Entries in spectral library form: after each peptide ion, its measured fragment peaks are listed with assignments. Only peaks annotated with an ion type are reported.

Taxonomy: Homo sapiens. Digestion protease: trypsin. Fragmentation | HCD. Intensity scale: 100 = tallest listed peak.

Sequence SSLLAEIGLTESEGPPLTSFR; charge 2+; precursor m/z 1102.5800
120.082 | 11 <Imm-F>
173.129 | 6 <int(SL-CO)>
175.120 | 12 <y1>
201.087 | 7 <int(AE)>
201.123 | 5 <int(SL)>
270.145 | 28 <b3-H2O>
288.156 | 9 <b3>
401.242 | 7 <b4>
409.221 | 14 <y3>
472.285 | 11 <b5>
510.271 | 23 <y4>
573.324 | 7 <a6>
583.313 | 21 <b6-H2O>
601.321 | 24 <b6>
714.404 | 11 <b7>
753.419 | 9 <b8-H2O>
771.429 | 13 <b8>
817.460 | 56 <y7>
874.472 | 67 <y8>
967.537 | 8 <b10-H2O>
1003.534 | 10 <y9>
1090.569 | 47 <y10>
1219.605 | 34 <y11>
1320.644 | 58 <y12>
1490.754 | 100 <y14>
1603.842 | 23 <y15>
Estimated confidence: very high, 99%

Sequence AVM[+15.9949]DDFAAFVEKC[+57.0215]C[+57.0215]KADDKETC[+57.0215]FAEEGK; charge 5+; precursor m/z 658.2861
120.081 | 83 <Imm-F>
129.102 | 48 <y1-H2O>
130.086 | 8 <y1-NH3>
143.118 | 100 <a2>
147.113 | 16 <y1>
171.113 | 33 <b2>
186.124 | 8 <y2-H2O>
191.118 | 16 <int(FA-CO)>
204.134 | 29 <y2>
219.113 | 14 <int(FA)>
231.061 | 8 <int(DD)>
263.070 | 18 <int(M[+15.9949]D)>
290.150 | 8 <a3>
315.167 | 9 <y3-H2O>
318.148 | 13 <b3>
333.177 | 16 <y3>
334.141 | 11 <int(DFA)>
378.097 | 23 <int(M[+15.9949]DD)>
378.130 | 14 <int(DDF)>
449.165 | 12 <int(KC[+57.0215]C[+57.0215])>
462.221 | 12 <y4>
533.256 | 16 <y5>
548.203 | 10 <b5>
680.325 | 11 <y6>
692.633 | 14 <y17^3+>
695.269 | 10 <b6>
735.644 | 11 <y18^3+>
750.318 | 12 <y13^2+>
768.670 | 21 <y19^3+>
817.693 | 23 <y20^3+>
840.351 | 11 <y7>
841.368 | 26 <y21^3+>
865.053 | 16 <y22^3+>
865.385 | 32 <y22^3+ 13C>
914.072 | 9 <y23^3+>
941.404 | 24 <y8>
965.894 | 8 <y16-NH3^2+>
1038.449 | 13 <y17^2+>
1070.447 | 15 <y9>
1102.968 | 10 <y18^2+>
1152.503 | 10 <y19^2+>
Estimated confidence: very high, 99%